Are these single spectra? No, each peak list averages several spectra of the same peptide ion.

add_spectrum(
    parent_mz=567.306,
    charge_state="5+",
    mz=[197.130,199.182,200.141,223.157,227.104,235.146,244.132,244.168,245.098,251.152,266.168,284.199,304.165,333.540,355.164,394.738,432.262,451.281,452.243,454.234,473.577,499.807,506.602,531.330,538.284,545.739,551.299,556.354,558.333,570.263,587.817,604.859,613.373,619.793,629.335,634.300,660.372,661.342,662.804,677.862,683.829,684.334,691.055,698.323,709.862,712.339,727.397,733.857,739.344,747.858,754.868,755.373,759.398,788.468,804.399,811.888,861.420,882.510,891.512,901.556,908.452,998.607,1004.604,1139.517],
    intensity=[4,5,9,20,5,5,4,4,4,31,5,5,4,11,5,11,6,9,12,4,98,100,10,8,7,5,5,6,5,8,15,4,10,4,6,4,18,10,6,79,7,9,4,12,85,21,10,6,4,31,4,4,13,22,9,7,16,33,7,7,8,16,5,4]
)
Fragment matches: 304.165 [y2 +ER], 432.262 [y3 +K], 531.330 [y4 +V], 266.168 [y4++], 660.372 [y5 +E], 788.468 [y6 +K], 394.738 [y6++], 901.556 [y7 +L], 451.281 [y7++], 998.607 [y8 +P], 499.807 [y8++], 333.540 [y8+++], 556.354 [y9++ +I], 613.373 [y10++ +N], 197.130 [b2 +VP], 454.234 [b4 +EQ], 1139.517 [b9], 570.263 [b9++], 619.793 [b10++ +V], 683.829 [b11++ +Q], 712.339 [b12++ +G], 747.858 [b13++ +A], 804.399 [b14++ +I], 861.420 [b15++ +N], 604.859 [y10-NH3++], 739.344 [b13-NH3++], 355.164 [internal-PEQ], 684.334 [b11++ isotope]
Candidate: VPEQYQQEHVQGAINIPLKEVKER
Confidence: secure
Calculated mass: 2831.4930 Da
Intensity explained: 40%
Taxon: Escherichia coli

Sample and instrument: The sample originates from Escherichia coli. The technique used to fragment the peptides was HCD.